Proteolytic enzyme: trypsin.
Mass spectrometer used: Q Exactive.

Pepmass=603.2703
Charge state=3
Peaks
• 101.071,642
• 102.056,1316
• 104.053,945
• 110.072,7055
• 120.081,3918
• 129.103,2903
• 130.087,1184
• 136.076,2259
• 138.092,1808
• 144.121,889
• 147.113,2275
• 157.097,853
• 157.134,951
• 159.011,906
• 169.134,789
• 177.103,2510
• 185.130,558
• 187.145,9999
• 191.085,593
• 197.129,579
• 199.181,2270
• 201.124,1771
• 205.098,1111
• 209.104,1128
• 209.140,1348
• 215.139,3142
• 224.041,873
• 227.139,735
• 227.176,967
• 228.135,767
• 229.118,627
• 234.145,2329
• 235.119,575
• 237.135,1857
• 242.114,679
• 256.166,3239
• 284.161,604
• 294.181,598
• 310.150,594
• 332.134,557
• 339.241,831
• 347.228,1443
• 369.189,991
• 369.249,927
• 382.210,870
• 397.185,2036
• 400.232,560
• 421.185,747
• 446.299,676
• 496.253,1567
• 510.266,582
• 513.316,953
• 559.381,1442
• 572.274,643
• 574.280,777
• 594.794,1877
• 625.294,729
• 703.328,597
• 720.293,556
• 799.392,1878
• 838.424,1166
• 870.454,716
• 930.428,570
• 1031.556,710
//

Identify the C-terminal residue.
Lysine, i.e. K.

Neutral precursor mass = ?
1806.789 Da, which is the difference m/z − 1.00728 multiplied by 3.

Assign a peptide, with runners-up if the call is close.
HPDAPSDASMNLDYFK
Est. probability: 99%

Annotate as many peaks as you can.
110.072,imm(H)
120.081,imm(F)
129.103,y_1-H2O
147.113,y_1
136.076,imm(Y)
799.392,y_6
130.087,y_1-NH3
104.053,imm(M)
421.185,b_4
572.274,y_4
294.181,y_2
235.119,b_2
930.428,y_7
332.134,b_3-H2O
720.293,b_7